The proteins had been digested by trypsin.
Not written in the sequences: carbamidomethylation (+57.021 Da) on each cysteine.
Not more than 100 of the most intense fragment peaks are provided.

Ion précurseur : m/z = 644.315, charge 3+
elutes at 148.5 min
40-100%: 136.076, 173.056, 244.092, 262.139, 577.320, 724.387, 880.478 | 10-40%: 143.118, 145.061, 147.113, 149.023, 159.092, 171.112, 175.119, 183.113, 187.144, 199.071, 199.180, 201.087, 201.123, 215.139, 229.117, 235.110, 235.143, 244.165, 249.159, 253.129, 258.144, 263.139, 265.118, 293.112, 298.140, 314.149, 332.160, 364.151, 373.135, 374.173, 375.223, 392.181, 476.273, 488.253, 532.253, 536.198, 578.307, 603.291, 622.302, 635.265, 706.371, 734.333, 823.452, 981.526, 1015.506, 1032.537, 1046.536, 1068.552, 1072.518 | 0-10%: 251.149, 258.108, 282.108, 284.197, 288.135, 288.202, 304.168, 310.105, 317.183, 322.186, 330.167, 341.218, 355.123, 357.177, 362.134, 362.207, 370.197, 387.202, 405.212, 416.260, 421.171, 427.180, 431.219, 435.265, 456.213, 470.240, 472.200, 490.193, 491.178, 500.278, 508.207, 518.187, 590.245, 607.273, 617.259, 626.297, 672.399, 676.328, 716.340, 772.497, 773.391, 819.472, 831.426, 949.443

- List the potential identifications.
  DGAEYVVESTGVFTTIDK, 99%

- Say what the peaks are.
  {"147.113": "y1", "262.139": "y2", "375.223": "y3", "476.273": "y4", "577.320": "y5", "724.387": "y6", "823.452": "y7", "880.478": "y8", "981.526": "y9", "1068.552": "y10", "173.056": "b2", "244.092": "b3", "373.135": "b4", "536.198": "b5", "635.265": "b6", "734.333": "b7", "706.371": "y6-H2O", "355.123": "b4-H2O", "518.187": "b5-H2O", "617.259": "b6-H2O", "145.061": "a2", "508.207": "a5", "607.273": "a6", "187.144": "int(TI-CO)", "201.087": "int(AE)", "201.123": "int(VE-CO)", "215.139": "int(TI)", "229.117": "int(VE)", "235.143": "int(YV-CO)", "258.108": "int(GAE)", "258.144": "int(TGV)", "263.139": "int(YV)", "265.118": "int(EY-CO)", "293.112": "int(EY)", "304.168": "int(GVF)", "330.167": "int(TID)", "362.207": "int(YVV)", "364.151": "int(AEY)", "374.173": "int(EYV-H2O)", "392.181": "int(EYV)", "405.212": "int(TGVF)", "421.171": "int(GAEY)", "136.076": "imm(Y)"}